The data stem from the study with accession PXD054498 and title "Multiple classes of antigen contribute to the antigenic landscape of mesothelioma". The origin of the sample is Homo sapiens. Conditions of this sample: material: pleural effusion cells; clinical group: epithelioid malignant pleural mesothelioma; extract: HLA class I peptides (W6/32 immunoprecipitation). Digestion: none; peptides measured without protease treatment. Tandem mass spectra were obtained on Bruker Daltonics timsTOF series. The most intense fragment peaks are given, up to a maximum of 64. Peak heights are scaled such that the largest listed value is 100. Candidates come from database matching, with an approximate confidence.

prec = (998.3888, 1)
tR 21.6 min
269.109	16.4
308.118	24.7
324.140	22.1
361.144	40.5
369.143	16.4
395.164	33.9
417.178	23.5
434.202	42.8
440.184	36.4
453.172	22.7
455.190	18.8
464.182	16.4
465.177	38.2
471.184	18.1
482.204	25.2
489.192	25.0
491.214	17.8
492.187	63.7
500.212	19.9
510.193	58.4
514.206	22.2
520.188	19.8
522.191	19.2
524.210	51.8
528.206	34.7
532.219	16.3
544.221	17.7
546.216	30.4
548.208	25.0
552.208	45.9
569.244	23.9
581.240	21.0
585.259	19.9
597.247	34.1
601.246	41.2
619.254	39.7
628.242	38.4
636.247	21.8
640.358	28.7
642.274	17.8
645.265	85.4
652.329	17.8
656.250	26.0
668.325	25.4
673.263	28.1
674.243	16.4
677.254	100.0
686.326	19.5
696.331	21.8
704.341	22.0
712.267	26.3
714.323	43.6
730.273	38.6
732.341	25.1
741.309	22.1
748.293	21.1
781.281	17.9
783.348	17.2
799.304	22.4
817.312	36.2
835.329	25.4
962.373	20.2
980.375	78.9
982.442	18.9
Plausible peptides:
* YSAMGYGSY, probability 99%
Modified residues: none; Mass error: -3.6 ppm; Explained intensity: 41%; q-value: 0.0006; Source protein: Translocator protein (TSPO, P30536); Order not fixed by the main ion series: none
Annotated peaks: y2 at 269.109; y3-H2O at 308.118; b4 at 453.172; y4-H2O at 471.184; a5 at 482.204; y4 at 489.192; b5-H2O at 492.187; b5 at 510.193; y5-H2O at 528.206; y5 at 546.216; a6 at 645.265; b6 at 673.263; y6 at 677.254; b7-H2O at 712.267; b7 at 730.273; y7 at 748.293; b8-H2O at 799.304; b8 at 817.312; y8 at 835.329; precursor-H2O at 980.375